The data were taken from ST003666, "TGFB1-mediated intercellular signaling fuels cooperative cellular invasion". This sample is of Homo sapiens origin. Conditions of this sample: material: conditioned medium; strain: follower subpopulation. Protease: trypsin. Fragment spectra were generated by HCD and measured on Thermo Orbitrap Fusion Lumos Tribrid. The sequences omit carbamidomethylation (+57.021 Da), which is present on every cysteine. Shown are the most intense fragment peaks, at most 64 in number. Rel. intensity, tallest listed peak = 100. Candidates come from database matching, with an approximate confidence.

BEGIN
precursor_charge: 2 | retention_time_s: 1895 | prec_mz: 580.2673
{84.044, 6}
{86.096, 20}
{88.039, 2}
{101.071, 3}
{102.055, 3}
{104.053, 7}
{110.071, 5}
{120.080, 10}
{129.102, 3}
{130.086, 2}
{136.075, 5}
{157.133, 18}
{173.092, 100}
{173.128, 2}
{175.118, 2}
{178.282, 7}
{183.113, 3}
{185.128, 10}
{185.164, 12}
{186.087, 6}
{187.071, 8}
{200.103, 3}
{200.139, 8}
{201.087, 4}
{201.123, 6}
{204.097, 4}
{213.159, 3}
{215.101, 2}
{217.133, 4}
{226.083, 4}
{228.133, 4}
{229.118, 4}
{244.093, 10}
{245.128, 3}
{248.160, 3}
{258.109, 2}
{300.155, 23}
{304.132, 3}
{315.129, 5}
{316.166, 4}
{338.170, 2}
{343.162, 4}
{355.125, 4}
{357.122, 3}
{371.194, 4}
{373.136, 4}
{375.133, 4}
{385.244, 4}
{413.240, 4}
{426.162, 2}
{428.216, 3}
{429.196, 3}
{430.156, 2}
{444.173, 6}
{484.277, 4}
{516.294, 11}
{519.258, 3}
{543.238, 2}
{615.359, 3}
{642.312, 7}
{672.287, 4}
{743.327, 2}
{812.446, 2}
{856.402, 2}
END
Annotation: 173.092 y2, 304.132 y3, 185.128 b2, 300.155 b3, 413.240 b4, 484.277 b5, 856.402 b8, 157.133 a2, 385.244 a4, 201.087 internal-AE, 201.123 internal-LD-CO, 226.083 internal-EN-H2O, 229.118 internal-LD, 244.093 internal-EN, 315.129 internal-AEN, 355.125 internal-ENE-H2O, 357.122 internal-NEM-H2O, 373.136 internal-ENE, 375.133 internal-NEM, 428.216 internal-IAEN, 429.196 internal-DIAE, 444.173 internal-AENE, 84.044 immonium E-H2O, 86.096 immonium L/I, 88.039 immonium D, 102.055 immonium E, 104.053 immonium M
ID: ALDIAENEMPG [99%]
Modifications: none | Calculated monoisotopic mass: 1158.5227 Da | Intensity explained: 63% | Backbone bonds with an ion: 6 of 10 | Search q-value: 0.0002 | Source protein: Adenosylhomocysteinase (AHCY, P23526) | Residues: 21-31 | Organism: Homo sapiens | Neutral mass: 1158.520 Da